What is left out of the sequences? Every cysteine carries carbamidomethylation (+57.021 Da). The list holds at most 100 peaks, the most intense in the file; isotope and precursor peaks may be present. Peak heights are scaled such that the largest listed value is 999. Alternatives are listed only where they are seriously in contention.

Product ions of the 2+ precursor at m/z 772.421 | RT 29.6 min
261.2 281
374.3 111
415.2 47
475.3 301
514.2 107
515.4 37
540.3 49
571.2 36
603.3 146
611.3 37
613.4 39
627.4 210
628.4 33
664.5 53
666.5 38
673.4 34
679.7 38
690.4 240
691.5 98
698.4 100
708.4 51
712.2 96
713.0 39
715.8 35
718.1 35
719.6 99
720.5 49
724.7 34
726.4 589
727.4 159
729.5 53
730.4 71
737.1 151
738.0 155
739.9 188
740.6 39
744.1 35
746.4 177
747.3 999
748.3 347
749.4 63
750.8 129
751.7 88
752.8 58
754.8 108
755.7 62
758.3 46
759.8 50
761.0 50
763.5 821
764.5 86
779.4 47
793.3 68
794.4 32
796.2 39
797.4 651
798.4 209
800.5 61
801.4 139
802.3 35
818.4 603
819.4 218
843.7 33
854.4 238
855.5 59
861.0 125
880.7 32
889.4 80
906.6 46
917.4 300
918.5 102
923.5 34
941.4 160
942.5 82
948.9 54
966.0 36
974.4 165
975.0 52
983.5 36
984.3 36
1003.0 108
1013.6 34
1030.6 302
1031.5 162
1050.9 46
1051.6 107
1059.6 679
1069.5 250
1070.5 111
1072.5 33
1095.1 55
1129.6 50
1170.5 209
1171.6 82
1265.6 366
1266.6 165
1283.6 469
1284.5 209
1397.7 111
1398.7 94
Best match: ADDLVLVAGSQTINK
ID confidence: 99%
Also possible: none found
Explained intensity: 72%
Bond coverage: 12 of 14
Protein match: UDP-N-acetylmuramate--L-alanine ligase (murC, A0ABT5UVH3)
Observed mass: 1542.827 Da
Annotated peaks: [(261.2, "y2"), (374.3, "y3 or y7^2"), (415.2, "b4"), (475.3, "y4"), (514.2, "b5"), (515.4, "b5+i"), (603.3, "y5"), (627.4, "b6"), (628.4, "b6+i"), (673.4, "y6-NH3"), (690.4, "y6"), (691.5, "y6+i"), (698.4, "a7"), (708.4, "b7-H2O"), (726.4, "b7"), (727.4, "b7+i"), (730.4, "y7-NH3"), (737.1, "y14^2"), (747.3, "y7"), (748.3, "y7+i"), (763.5, "p-H2O^2"), (779.4, "b8-H2O"), (797.4, "b8"), (798.4, "b8+i"), (800.5, "y8-H2O"), (801.4, "y8-NH3"), (802.3, "y8-NH3+i"), (818.4, "y8"), (819.4, "y8+i"), (854.4, "b9"), (855.5, "b9+i"), (917.4, "y9"), (918.5, "y9+i"), (923.5, "b10-H2O"), (941.4, "b10"), (942.5, "b10+i"), (1013.6, "y10-NH3"), (1030.6, "y10"), (1031.5, "y10+i"), (1051.6, "b11-H2O"), (1069.5, "b11"), (1070.5, "b11+i"), (1129.6, "y11"), (1170.5, "b12"), (1171.6, "b12+i"), (1265.6, "b13-H2O"), (1283.6, "b13"), (1284.5, "b13+i"), (1397.7, "b14"), (1398.7, "b14+i")]

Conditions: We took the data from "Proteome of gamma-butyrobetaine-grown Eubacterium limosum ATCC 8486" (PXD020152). The sample analysed here came from Eubacterium limosum. Conditions of this sample: strain: ATCC 8486; genome: CP019962.1; material: cells; treatment: gamma-butyrobetaine as growth substrate; dose: 50 mM; medium: defined anaerobic low salt medium. Digestion: trypsin. Instrument = Orbitrap Fusion. Fragments were measured at unit resolution, so match them within 0.5 m/z.